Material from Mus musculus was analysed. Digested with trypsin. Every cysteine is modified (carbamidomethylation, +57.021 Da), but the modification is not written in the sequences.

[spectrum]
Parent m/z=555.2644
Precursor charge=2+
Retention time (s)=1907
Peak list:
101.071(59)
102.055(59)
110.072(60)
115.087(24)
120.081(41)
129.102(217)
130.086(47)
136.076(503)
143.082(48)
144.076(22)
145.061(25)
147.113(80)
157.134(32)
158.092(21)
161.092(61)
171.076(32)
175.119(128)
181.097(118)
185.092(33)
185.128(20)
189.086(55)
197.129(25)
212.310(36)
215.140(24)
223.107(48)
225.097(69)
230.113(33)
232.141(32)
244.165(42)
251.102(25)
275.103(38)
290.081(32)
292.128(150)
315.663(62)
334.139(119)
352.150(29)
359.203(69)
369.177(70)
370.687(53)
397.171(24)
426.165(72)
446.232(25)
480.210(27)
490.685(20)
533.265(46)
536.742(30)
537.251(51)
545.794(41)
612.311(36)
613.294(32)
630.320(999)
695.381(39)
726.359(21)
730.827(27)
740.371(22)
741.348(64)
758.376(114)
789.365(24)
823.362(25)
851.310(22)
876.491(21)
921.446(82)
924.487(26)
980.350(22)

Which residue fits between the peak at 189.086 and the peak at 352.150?
Delta = 163.064; match: tyrosine (Y) (residue mass 163.063).

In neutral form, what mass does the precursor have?
1108.514 Da; that is (m/z − 1.00728) times 2.

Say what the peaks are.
[(175.119, "y1"), (359.203, "y3"), (446.232, "y4"), (533.265, "y5"), (630.320, "y6"), (315.663, "y6++"), (758.376, "y7"), (921.446, "y8"), (189.086, "b2"), (352.150, "b3"), (480.210, "b4"), (158.092, "y1-NH3"), (612.311, "y6-H2O"), (613.294, "y6-NH3"), (740.371, "y7-H2O"), (741.348, "y7-NH3"), (370.687, "y7-H2O++"), (171.076, "b2-H2O"), (334.139, "b3-H2O"), (161.092, "a2"), (185.092, "internal PS"), (223.107, "internal SY-CO"), (251.102, "internal SY"), (292.128, "internal YQ"), (369.177, "internal PSSP"), (101.071, "imm(Q)"), (136.076, "imm(Y)")]

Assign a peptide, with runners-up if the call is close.
TSYQPSSPSR
Confidence: 0.99
Next best: none

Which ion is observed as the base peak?
m/z 630.320 is labelled y6, which refers to the last 6 residues (PSSPSR), charge 1+.

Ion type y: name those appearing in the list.
y1, y3, y4, y5, y6, y7 and y8.